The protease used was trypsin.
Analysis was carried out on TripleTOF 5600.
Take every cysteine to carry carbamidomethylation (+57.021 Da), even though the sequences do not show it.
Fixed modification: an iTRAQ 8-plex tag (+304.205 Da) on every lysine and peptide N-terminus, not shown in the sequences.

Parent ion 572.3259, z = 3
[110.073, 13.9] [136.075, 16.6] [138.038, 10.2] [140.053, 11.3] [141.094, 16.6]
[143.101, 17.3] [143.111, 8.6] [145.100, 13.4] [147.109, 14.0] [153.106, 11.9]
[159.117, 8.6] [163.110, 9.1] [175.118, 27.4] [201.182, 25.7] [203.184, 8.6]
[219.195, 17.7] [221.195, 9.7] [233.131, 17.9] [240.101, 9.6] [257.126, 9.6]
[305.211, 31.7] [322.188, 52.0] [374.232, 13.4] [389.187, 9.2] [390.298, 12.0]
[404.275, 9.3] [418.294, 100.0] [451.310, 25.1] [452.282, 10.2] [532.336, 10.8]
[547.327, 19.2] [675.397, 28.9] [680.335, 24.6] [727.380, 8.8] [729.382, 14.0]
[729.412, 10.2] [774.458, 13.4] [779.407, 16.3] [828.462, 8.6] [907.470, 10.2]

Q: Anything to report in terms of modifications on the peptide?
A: None.

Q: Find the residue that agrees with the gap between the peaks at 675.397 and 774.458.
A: Gap 99.061: valine (V), residue mass 99.068.

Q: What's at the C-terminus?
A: Arginine, R.

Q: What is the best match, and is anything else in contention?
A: IEQVIVGQAAVQR, 99%

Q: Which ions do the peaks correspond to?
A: 175.118 is y1, 729.412 is y7, 828.462 is y8, 418.294 is b1, 675.397 is b3, 774.458 is b4, 390.298 is a1, 305.211 is tag ion

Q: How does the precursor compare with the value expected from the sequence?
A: From the calculated m/z, 572.3421, an error of -28.3 ppm follows.

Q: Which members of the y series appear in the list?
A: y1, y7 and y8.

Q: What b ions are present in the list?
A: b1, b3 and b4.